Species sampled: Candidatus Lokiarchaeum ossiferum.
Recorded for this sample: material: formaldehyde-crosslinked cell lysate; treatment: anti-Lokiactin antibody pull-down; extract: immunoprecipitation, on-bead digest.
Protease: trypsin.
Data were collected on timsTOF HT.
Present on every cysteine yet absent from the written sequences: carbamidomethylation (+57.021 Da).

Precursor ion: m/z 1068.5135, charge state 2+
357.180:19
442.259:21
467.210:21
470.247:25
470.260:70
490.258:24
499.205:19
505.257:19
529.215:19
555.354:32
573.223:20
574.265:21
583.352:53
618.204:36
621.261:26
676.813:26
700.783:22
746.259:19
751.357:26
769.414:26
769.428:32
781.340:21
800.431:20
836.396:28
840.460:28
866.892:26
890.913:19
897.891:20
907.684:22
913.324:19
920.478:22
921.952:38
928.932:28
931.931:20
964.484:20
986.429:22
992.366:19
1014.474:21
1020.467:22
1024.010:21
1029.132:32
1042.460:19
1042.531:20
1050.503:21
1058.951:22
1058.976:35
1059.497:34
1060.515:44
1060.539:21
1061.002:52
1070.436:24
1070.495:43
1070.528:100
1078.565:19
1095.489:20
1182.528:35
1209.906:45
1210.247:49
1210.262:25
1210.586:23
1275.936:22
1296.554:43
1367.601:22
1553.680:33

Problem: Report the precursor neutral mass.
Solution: 2135.012 Da, the result of (m/z minus 1.00728) times 2.

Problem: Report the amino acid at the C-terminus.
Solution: Arginine, R.

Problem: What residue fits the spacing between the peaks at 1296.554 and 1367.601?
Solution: The step is 71.047; alanine (A) has residue mass 71.037 and matches it.

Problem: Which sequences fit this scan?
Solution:
1) NEILIWANSGSGIM[+15.9949]EACVR	secure, 99%

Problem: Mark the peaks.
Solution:
505.257 → y4
781.340 → y6 +M[+15.9949]E
1095.489 → y10
1182.528 → y11 +S
1296.554 → y12 +N
1367.601 → y13 +A
1553.680 → y14 +W
357.180 → b3 +NEI
470.260 → b4 +L
583.352 → b5 +I
769.428 → b6 +W
840.460 → b7 +A
1020.467 → y9-H2O
555.354 → a5
1059.497 → precursor-H2O++

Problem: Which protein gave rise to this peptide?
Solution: 2-aminoethylphosphonate--pyruvate transaminase (NEF87_002045, A0ABY6HQH5), residues 62 to 80.

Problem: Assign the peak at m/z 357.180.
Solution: At m/z 357.180: b3, corresponding to the first 3 residues (NEI), charge 1+.

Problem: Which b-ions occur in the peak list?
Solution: b3, b4, b5, b6 and b7.

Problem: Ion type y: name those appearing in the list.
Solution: y4, y6, y10, y11, y12, y13 and y14.